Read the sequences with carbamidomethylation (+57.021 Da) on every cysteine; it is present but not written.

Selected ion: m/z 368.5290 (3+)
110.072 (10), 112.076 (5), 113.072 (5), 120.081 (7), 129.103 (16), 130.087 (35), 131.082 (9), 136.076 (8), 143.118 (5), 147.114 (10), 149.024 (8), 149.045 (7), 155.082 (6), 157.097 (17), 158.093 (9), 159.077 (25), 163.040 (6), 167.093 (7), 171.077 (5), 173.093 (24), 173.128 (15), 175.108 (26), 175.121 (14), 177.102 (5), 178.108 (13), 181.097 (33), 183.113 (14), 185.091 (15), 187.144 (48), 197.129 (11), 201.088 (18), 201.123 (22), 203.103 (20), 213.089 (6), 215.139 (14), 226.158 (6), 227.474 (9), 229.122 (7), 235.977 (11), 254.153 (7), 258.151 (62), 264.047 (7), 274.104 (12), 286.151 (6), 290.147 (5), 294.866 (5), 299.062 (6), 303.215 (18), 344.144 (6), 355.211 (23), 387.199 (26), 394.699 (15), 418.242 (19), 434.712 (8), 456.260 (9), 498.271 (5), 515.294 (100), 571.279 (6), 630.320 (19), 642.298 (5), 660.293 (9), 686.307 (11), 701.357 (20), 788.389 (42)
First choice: TTLSADPDRK 99%
Mass error: +3.0 ppm
Backbone bonds with an ion: 8 of 9
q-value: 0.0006
Observed mass: 1102.565 Da
Order not shown by the fragments: none
Assignments:
515.294 → y4+
258.151 → y4++
187.144 → internal TL-CO
788.389 → y7+
130.087 → y1-NH3+
175.108 → a2+
159.077 → internal SA
201.123 → internal LS
203.103 → b2+
701.357 → y6+
630.320 → y5+
418.242 → y3+
303.215 → y2+
129.103 → y1-H2O+
394.699 → y7++
173.128 → internal LS-CO
185.091 → b2-H2O+
215.139 → internal TL
183.113 → internal LS-H2O
274.104 → internal SAD
197.129 → internal TL-H2O
147.114 → y1+
131.082 → internal SA-CO
571.279 → b6-H2O+
213.089 → internal DP
498.271 → y4-NH3+

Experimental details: Protease for the digest: trypsin. Spectra were recorded on Q Exactive HF using HCD fragmentation.